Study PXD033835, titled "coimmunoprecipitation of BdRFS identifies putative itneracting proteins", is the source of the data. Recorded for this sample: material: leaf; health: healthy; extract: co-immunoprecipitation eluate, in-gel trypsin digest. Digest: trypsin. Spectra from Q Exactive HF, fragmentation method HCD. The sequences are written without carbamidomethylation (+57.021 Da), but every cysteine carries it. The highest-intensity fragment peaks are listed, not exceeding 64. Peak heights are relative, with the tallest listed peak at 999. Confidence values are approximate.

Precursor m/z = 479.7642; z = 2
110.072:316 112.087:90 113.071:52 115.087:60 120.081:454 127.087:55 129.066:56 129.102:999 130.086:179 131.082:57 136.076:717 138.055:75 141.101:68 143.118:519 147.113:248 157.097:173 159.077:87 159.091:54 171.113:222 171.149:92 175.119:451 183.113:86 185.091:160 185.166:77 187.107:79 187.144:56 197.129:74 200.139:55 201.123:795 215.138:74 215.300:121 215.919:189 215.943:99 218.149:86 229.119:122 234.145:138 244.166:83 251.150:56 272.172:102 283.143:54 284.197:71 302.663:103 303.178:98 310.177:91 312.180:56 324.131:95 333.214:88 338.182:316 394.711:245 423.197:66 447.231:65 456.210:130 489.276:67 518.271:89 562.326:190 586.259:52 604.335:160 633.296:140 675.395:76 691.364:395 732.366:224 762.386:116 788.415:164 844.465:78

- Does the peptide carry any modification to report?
  No.

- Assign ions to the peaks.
  y1-H2O = 129.102, a2 = 143.118, y7 = 691.364, y1 = 147.113, y8 2+ = 394.711, b2 = 171.113, y1-NH3 = 130.086, y8 = 788.415, y6 = 604.335, y2 = 234.145, internal-PSGVD = 456.210, y3 = 333.214

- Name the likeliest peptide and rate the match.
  {"AVPSGVDVSK": "99%"}

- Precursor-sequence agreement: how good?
  With a calculated m/z of 479.7638, the error comes to +0.8 ppm.

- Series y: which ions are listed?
  y1, y2, y3, y6, y7 and y8.

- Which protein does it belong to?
  Plastocyanin (LOC100827604, I1H252), residues 104 to 113.